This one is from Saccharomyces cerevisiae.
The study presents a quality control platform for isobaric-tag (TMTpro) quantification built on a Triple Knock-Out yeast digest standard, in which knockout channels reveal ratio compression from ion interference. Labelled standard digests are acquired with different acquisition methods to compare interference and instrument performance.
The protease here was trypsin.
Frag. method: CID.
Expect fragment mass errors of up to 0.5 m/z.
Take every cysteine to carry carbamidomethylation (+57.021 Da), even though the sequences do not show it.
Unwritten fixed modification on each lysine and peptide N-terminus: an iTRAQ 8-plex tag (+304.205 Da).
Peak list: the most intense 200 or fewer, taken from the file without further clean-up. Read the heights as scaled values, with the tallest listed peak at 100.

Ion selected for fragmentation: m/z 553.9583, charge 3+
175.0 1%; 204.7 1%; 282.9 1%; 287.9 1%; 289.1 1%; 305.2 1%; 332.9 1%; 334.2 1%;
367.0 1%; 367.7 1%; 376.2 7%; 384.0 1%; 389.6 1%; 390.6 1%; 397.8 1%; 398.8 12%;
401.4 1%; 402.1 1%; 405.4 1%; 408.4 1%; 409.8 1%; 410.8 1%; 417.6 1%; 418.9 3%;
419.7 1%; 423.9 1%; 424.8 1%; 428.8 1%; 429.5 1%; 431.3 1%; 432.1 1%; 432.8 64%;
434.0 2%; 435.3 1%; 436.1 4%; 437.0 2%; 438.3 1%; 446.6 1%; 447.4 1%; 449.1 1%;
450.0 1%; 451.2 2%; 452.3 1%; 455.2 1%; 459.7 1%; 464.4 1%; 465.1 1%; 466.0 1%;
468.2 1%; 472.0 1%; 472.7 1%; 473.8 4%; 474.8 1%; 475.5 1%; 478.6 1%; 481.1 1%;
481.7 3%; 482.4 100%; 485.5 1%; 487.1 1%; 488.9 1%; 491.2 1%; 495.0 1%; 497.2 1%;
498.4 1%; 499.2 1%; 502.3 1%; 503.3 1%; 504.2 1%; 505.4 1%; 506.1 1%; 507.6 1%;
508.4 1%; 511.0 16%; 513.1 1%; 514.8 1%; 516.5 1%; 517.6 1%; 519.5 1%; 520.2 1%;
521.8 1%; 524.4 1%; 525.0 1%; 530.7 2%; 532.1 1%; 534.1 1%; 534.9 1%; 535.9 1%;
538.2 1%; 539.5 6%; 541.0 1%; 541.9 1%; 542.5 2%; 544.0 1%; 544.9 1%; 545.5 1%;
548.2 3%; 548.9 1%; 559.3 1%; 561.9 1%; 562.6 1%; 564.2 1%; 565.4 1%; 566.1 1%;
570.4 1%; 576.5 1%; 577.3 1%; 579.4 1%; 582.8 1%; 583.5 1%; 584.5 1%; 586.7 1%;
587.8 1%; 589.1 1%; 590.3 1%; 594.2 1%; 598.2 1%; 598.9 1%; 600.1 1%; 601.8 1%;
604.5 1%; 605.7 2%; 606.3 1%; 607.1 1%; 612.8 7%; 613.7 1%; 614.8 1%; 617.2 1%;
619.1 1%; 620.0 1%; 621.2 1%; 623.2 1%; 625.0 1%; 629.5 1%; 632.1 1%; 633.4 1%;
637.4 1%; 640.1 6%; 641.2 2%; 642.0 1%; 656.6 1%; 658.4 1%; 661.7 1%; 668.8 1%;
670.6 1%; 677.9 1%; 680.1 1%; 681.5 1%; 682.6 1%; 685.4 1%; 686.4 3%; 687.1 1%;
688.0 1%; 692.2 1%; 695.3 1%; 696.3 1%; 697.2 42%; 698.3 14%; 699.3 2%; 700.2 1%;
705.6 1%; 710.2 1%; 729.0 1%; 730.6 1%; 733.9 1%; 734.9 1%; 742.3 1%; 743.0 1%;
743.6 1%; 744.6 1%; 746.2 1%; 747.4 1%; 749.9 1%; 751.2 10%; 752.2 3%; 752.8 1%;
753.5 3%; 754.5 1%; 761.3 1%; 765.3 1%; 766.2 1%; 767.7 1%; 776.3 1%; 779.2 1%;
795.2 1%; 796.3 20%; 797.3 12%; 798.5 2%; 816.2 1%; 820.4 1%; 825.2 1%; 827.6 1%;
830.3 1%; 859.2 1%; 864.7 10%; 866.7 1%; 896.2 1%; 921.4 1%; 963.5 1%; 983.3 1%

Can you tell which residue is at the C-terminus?
Arginine [R].

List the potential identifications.
  MSNNLVGGFFNR (99%)

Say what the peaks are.
b6++ 482.4, b5++ 432.8, y6 697.2, y7 796.3, b7++ 511.0, y6 isotope 698.3, y7++ 398.8, y7 isotope 797.3, b4 751.2, b4++ 376.2, y5 640.1, b4 isotope 752.2, b10++ 686.4, y5 isotope 641.2

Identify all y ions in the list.
y5, y6 and y7.